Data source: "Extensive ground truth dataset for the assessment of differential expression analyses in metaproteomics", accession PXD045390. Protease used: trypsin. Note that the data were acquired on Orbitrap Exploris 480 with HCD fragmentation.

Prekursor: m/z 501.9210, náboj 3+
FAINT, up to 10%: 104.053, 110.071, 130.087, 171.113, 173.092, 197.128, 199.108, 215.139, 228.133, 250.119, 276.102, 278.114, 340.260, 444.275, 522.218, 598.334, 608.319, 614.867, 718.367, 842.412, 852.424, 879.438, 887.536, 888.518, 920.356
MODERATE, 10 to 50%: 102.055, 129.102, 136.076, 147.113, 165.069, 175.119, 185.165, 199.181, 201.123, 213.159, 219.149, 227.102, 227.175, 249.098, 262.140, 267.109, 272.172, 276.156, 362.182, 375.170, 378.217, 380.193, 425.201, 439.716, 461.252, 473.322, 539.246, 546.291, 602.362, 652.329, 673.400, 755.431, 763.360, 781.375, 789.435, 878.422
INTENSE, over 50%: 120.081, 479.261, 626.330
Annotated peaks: 102.055 (a1) | 110.071 (immonium H) | 120.081 (immonium F) | 129.102 (y1-H2O) | 130.087 (y1-NH3) | 136.076 (immonium Y) | 147.113 (y1) | 185.165 (int. IV-CO) | 199.108 (int. PE-CO) | 213.159 (int. IV) | 227.102 (int. PE) | 228.133 (int. IN) | 249.098 (b2-H2O) | 250.119 (int. NY-CO) | 262.140 (y2) | 267.109 (b2) | 278.114 (int. NY) | 362.182 (b3-H2O) | 380.193 (b3) | 425.201 (y3) | 439.716 (y7²⁺) | 461.252 (b4-H2O) | 479.261 (b4) | 522.218 (y4-NH3) | 539.246 (y4) | 598.334 (a5) | 608.319 (b5-H2O) | 626.330 (b5) | 652.329 (y5) | 763.360 (y6-H2O) | 781.375 (y6) | 852.424 (b7) | 878.422 (y7)
Ranked matches:
  EHIVFPEINYDK: 0.99
PTMs: none
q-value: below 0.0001
Measured neutral mass: 1502.741 Da
Order taken from the database: E1-H2
Probable co-eluting peptide: M(ox)QVIETLAEGLKR, 3+, precursor 501.94. Ions: 175.119 (y1) | 276.102 (b2) | 375.170 (b3) | 473.322 (y4) | 602.362 (y5) | 673.400 (y6) | 887.536 (y8)